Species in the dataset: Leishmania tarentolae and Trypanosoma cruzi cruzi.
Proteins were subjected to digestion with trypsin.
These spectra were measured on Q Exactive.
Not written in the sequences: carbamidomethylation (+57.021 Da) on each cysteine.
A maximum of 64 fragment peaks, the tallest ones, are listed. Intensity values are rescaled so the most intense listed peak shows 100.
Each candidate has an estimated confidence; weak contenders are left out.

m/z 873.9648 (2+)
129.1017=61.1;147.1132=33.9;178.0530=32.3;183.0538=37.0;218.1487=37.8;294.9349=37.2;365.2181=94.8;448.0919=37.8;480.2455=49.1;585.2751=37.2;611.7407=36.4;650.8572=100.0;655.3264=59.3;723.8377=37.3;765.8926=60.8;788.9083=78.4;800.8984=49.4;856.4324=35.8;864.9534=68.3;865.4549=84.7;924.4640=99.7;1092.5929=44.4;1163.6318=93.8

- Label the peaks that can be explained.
  147.1132 y1
218.1487 y2
365.2181 y3
480.2455 y4
1092.5929 y9
1163.6318 y10
650.8572 y11++
788.9083 y13++
655.3264 b6
800.8984 b14++
129.1017 y1-H2O
864.9534 parent-H2O++
865.4549 parent-NH3++

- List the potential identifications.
  VAFEHANEKKIDFAK (prob. 99%)

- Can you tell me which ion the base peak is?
  Peak at m/z 650.8572, assigned y11++: the last 11 residues (HANEKKIDFAK), charge 2+.

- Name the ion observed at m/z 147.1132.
  The signal at m/z 147.1132 corresponds to y1, namely the last residue (K), charge 1+.

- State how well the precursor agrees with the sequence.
  That is an error of +2.8 ppm, since the calculated m/z is 873.9623.

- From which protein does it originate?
  Uncharacterized protein (C3747_123g61, A0A2V2WC61, Trypanosoma cruzi), residues 117 to 131 (not unique: other genes encoding it, 1).